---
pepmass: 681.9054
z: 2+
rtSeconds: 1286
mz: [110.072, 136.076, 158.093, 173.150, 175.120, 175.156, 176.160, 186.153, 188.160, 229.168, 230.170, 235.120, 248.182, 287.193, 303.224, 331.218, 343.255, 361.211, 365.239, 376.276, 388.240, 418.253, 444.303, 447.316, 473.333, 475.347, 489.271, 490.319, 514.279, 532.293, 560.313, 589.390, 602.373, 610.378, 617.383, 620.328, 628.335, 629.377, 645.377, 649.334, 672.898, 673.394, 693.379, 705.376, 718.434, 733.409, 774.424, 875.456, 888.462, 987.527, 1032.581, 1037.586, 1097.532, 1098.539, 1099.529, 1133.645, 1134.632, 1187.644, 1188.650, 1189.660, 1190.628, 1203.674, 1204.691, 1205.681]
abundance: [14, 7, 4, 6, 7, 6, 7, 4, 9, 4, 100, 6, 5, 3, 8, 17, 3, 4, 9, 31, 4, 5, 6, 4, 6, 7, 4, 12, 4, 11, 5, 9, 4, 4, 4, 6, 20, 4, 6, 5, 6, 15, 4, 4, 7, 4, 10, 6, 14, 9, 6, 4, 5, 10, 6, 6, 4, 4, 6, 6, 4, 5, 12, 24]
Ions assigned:
  230.170 intact tag
  303.224 a1
  331.218 b1
  376.276 y1
  418.253 b2
  475.347 y2
  514.279 b3-H2O
  532.293 b3
  589.390 y3
  617.383 a4
  645.377 b4
  672.898 precursor-H2O++
  673.394 precursor-NH3++
  718.434 y4
  774.424 b5
  888.462 b6
  987.527 b7
  1032.581 y7
Sequence: (tmt)-TSNLENVK(tmt) [almost certain]
Modified residues: a TMT 6/10/11-plex tag on the N-terminus and a TMT 6/10/11-plex tag on K8
Molecular formula: C53[13C]8H105N13[15N]2O19
Monoisotopic mass: 1361.7920 Da
Share of listed intensity explained: 47%
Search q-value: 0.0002
Source protein: Histamine N-methyltransferase (HNMT, P50135)
Location: 105-112
Residues whose order the peaks leave open: none

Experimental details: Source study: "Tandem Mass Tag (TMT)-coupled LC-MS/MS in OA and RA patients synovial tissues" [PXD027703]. The material is from Homo sapiens. Experimental condition: run type: fraction series; material: synovial tissue; mixed groups: rheumatoid arthritis pools and osteoarthritis pools; extract: high pH reversed-phase peptide fraction. Protease: trypsin. Fragmentation was carried out by HCD, with Q Exactive as the instrument.